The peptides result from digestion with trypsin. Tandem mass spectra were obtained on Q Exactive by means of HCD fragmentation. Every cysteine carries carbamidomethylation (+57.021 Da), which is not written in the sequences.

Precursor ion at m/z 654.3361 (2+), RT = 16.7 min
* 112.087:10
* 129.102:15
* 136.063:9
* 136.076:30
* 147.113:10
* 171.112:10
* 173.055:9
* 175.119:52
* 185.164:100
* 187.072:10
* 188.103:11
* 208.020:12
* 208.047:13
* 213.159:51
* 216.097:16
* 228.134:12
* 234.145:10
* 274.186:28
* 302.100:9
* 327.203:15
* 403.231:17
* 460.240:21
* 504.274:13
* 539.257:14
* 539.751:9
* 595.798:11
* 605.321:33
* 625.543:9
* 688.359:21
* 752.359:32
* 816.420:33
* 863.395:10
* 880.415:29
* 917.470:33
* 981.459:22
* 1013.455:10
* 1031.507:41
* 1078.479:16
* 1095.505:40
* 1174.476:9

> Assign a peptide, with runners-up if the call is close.
VLNTQM[+15.9949]TTEVR - confident, 99%

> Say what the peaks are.
m/z 112.087: immonium R-NH3
m/z 175.119: y_1
m/z 185.164: a_2
m/z 188.103: internal NT-CO
m/z 213.159: b_2
m/z 216.097: internal NT
m/z 228.134: internal LN
m/z 274.186: y_2
m/z 327.203: b_3
m/z 403.231: y_3
m/z 504.274: y_4
m/z 539.257: y_9-H2O 2+
m/z 595.798: y_10-H2O 2+
m/z 605.321: y_5
m/z 688.359: y_6-CH4SO
m/z 752.359: y_6
m/z 816.420: y_7-CH4SO
m/z 863.395: y_7-NH3
m/z 880.415: y_7
m/z 917.470: y_8-CH4SO
m/z 981.459: y_8
m/z 1031.507: y_9-CH4SO
m/z 1078.479: y_9-NH3
m/z 1095.505: y_9

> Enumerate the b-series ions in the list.
b2 and b3.

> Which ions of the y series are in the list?
y1, y2, y3, y4, y5, y6, y7, y8 and y9.

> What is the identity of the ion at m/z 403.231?
Ion: y_3. m/z: 403.231. Corresponds to the last 3 residues (EVR), charge 1+.